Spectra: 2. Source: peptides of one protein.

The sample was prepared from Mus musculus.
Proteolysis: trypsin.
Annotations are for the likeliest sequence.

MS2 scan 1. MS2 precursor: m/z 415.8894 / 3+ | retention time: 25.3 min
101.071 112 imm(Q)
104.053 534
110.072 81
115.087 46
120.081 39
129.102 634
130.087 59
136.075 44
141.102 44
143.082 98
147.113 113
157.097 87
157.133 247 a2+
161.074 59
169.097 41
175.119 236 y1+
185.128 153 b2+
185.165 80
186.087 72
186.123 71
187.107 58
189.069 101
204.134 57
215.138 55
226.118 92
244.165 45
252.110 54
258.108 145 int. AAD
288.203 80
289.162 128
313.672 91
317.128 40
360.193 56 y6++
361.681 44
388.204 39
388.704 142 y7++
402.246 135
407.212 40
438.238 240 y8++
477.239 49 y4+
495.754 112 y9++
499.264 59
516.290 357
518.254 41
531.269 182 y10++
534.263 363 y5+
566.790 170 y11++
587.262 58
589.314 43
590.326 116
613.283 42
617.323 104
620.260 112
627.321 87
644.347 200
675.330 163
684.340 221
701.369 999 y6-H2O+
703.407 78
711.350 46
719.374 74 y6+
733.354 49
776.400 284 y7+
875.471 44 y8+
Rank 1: LAADVGK[Carbamidomethyl]GSSQR (prob. 0.90)

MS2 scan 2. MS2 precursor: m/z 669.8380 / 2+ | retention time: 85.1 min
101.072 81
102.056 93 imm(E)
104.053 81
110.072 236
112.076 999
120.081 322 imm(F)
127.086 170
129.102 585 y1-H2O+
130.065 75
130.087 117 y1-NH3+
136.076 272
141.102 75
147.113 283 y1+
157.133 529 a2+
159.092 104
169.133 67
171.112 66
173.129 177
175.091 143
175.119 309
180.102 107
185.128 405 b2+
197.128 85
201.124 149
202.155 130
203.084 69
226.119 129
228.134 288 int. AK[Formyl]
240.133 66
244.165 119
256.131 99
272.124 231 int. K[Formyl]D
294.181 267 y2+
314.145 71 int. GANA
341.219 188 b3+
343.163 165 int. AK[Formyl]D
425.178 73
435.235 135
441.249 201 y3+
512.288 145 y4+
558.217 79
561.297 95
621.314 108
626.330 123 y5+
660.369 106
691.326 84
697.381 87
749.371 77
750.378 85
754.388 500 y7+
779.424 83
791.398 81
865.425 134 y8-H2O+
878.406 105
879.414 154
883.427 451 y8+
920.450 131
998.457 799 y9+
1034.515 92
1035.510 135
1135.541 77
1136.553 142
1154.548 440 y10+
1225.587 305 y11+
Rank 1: IAK[Formyl]DEGANAFFK (prob. 0.90)

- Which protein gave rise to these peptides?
  ADP/ATP translocase 1 (Slc25a4, P48962).

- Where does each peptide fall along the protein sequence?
  LAADVGKGSSQR (141-152), IAKDEGANAFFK (261-272).

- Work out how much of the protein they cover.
  Residues covered: 24; residues in the protein: 298; coverage: 8%.